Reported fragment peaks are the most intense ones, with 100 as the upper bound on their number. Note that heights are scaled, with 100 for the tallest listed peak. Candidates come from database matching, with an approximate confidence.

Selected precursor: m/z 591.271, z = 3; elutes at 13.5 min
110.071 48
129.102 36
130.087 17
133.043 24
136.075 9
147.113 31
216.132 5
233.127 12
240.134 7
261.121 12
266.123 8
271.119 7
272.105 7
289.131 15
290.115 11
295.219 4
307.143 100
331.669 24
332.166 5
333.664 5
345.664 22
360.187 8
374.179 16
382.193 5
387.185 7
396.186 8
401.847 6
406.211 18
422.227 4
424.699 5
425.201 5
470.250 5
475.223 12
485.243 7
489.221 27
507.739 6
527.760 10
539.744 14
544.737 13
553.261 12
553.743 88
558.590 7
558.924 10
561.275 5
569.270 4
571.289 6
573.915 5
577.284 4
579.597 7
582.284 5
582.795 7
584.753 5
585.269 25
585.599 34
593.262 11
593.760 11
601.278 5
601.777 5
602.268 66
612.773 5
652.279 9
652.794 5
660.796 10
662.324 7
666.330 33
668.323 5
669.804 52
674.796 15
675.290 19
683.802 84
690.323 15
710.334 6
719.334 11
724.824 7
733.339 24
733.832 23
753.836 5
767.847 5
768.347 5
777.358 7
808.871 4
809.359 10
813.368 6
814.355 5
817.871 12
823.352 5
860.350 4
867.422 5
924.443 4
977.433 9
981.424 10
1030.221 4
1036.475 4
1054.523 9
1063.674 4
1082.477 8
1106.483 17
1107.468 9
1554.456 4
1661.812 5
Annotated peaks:
- 147.113: y1
- 307.143: y2
- 406.211: y3
- 569.270: y4
- 666.330: y5
- 333.664: y5 2+
- 981.424: y8
- 1082.477: y9
- 753.836: y12 2+
- 817.871: y13 2+
- 266.123: b2
- 422.227: b3
- 553.261: b4
- 690.323: b5
- 345.664: b5 2+
- 396.186: b6 2+
- 424.699: b7 2+
- 977.433: b8
- 489.221: b8 2+
- 1106.483: b9
- 553.743: b9 2+
- 602.268: b10 2+
- 683.802: b11 2+
- 733.339: b12 2+
- 129.102: y1-H2O
- 130.087: y1-NH3
- 289.131: y2-H2O
- 290.115: y2-NH3
- 777.358: y6-H2O
- 601.278: y10-H2O 2+
- 808.871: y13-H2O 2+
- 809.359: y13-NH3 2+
- 387.185: b6-H2O 2+
- 544.737: b9-H2O 2+
- 593.262: b10-H2O 2+
- 593.760: b10-NH3 2+
- 674.796: b11-H2O 2+
- 675.290: b11-NH3 2+
- 724.824: b12-NH3 2+
- 662.324: a5
- 585.269: p-H2O 3+
- 585.599: p-NH3 3+
- 233.127: internal PY-CO
- 261.121: internal PY
- 110.071: imm(H)
- 133.043: imm(C(cam))
- 136.075: imm(Y)
- 425.201: b7 2+ isotope
- 601.777: y10-H2O 2+ isotope
Sequences that fit:
1) HQRMHTGEEPYVC[Carbamidomethyl]K (confidence 99%)
Share of listed intensity explained: 71%
Backbone bonds with an ion: 13 of 13
Neutral mass: 1770.791 Da
Stretches of unproven order: none

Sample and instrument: Recorded for this sample: run type: standard. Fragmentation | HCD. No biological sample was used; the peptides were synthesised.